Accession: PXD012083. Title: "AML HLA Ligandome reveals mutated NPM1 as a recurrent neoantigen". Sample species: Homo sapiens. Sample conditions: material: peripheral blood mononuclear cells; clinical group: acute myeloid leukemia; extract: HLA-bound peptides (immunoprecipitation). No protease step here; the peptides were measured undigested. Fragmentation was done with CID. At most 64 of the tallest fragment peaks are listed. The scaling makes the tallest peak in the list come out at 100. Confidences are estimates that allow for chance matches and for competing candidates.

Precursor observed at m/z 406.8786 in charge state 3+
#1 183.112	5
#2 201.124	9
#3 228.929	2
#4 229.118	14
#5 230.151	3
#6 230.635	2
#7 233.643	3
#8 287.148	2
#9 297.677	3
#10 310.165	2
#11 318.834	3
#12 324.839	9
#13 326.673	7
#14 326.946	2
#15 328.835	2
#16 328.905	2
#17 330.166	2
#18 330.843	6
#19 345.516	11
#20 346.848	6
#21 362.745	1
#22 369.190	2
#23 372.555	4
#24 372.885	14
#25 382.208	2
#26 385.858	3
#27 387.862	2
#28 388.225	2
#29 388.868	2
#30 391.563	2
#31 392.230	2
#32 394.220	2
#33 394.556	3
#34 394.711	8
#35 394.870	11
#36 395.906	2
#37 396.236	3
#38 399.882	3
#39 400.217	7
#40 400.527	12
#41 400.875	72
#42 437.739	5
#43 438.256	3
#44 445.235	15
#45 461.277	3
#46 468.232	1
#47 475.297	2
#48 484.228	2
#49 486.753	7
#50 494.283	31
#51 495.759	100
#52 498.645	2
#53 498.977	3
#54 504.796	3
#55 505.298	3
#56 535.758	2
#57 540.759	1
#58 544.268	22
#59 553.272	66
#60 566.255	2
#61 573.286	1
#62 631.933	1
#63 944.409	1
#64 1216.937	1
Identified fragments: 573.286: y5 | 287.148: y5²⁺ | 394.711: y7²⁺ +SK | 445.235: y8²⁺ +T | 495.759: y9²⁺ +T | 330.843: y9³⁺ | 553.272: y10²⁺ +D | 229.118: b2 +ID | 330.166: b3 +T | 486.753: y9-H2O²⁺ | 544.268: y10-H2O²⁺ | 201.124: a2 | 400.875: precursor-H2O³⁺
Assignment: IDTTSKFGHGR
Confidence: 99%
Mods: none
Formula: C52H83N17O17
Precursor error: -1.1 ppm
Neutral mass: 1217.614 Da
Order not shown by the fragments: S5-K6, F7-R11